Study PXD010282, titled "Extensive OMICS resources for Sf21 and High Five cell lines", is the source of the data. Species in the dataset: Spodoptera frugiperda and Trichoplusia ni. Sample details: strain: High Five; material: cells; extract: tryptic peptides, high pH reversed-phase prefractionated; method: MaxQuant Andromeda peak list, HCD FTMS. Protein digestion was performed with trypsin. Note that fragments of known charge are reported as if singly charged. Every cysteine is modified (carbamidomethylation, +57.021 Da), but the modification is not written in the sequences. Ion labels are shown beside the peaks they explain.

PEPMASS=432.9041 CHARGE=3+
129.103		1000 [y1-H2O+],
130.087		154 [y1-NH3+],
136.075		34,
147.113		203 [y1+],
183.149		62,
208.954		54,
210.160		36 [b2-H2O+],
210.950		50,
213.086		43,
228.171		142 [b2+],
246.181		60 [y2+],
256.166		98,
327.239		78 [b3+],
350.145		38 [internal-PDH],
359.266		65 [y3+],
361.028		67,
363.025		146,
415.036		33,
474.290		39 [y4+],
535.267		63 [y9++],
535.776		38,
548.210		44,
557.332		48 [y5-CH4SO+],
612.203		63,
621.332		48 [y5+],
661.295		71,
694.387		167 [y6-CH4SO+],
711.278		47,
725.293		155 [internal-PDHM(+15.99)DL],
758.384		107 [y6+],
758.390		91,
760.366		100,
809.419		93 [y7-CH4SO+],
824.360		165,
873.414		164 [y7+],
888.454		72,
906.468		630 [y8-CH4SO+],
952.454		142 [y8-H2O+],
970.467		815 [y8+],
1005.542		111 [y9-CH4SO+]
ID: VKVPDHM(+15.99)DLVK (confidence 99%)
Elemental formula: C57H97N15O17S
Monoisotopic mass: 1295.6908 Da
Share of listed intensity explained: 77%
Backbone bonds with an ion: 9 of 10
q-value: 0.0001
Protein match: Sortilin-related receptor (LOC113495973, A0A7E5VR08)
Position in protein: 28-38
Species: Trichoplusia ni
Neutral mass: 1295.690 Da